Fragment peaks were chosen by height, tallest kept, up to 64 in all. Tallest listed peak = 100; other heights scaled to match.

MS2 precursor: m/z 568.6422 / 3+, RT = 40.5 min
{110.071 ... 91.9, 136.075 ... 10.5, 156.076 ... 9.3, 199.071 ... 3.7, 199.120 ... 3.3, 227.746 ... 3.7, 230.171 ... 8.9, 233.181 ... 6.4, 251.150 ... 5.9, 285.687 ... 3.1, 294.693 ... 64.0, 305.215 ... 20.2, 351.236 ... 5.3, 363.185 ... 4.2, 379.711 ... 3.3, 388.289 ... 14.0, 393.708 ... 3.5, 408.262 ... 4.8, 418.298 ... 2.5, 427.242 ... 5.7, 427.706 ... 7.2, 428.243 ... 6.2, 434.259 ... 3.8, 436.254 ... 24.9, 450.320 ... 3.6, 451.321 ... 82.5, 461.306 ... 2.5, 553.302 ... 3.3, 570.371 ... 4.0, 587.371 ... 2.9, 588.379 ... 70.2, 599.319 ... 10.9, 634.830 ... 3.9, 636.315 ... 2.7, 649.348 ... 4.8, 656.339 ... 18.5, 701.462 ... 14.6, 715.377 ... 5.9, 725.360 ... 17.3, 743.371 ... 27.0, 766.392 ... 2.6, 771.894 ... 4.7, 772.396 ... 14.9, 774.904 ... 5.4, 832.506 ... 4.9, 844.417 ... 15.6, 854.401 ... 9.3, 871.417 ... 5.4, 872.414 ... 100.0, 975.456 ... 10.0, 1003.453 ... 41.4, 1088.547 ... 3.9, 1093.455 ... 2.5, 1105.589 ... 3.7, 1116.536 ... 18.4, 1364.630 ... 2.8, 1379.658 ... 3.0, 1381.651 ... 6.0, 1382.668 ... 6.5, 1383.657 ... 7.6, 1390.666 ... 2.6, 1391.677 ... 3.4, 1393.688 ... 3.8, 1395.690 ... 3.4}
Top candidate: [+304.2071]-MYGSEMLHK[+304.2071]
Probability correct: 0.99
Runners-up: none close
Molecular formula: C63[13C]14H124N14[15N]4O20S2
Calculated mass: 1702.9032 Da
Mass error: +0.9 ppm
Explained intensity: 79%
Bonds covered: 8 of 8
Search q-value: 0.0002
Protein match: Sodium/bile acid cotransporter 4 (SLC10A4, Q96EP9)
Position in protein: 384-392
Taxon: Homo sapiens
Neutral mass: 1702.905 Da
Residues the ladder does not order: none
Annotation: b(5) = 872.414, immonium H = 110.071, y(1) = 451.321, y(2) = 588.379, y(2)^2 = 294.693, b(6) = 1003.453, b(4) = 743.371, b(1) = 436.254, whole tag = 305.215, b(3) = 656.339, b(7) = 1116.536, b(4)-H2O = 725.360, a(5) = 844.417, y(3) = 701.462, b(2) = 599.319, immonium Y = 136.075, a(6) = 975.456, b(5)-H2O = 854.401, int LH = 251.150, a(4) = 715.377, y(3)^2 = 351.236, y(4) = 832.506, a(1) = 408.262, y(2)-H2O = 570.371, a(7) = 1088.547, y(8)^2 = 634.830, y(7) = 1105.589, y(7)^2 = 553.302

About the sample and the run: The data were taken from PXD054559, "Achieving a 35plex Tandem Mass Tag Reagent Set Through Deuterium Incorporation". Source organism: Homo sapiens. Sample details: material: cells. The proteins underwent trypsin digestion. Peptide fragmentation: HCD.